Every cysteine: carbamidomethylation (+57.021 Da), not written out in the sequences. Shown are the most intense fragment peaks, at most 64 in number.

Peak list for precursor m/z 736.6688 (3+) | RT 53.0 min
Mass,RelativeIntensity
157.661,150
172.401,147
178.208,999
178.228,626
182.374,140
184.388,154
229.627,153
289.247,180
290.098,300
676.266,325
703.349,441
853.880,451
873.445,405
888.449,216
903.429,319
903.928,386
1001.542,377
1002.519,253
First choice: SSDLVK[+114.0429]LAQECCYHNNR
Confidence: 90%
PTMs: a diglycine remnant of ubiquitin on K6
Monoisotopic mass: 2206.9848 Da
Error: -0.1 ppm
Organism: Homo sapiens
Observed mass: 2206.985 Da
Matched peaks:
mz,ion
290.098,b3
676.266,y10²⁺
853.880,y12²⁺
903.429,y13²⁺
903.928,y13²⁺ 13C

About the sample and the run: Species of origin: Homo sapiens. HEK293T lysates trypsin-digested; K-ε-GG ubiquitin remnant peptides enriched (PTMScan kit); EASY-nLC 1200 C18 120-min gradient; Orbitrap Fusion Lumos DDA, HCD 30%. Sample conditions: strain: HEK293T; material: cells; genotype: mysterin RING finger mutant (H4014N) overexpression; extract: K-ε-GG ubiquitin remnant peptide enrichment. Digestion: trypsin. The fragmentation method was HCD, and the measurements were made on Orbitrap Fusion Lumos.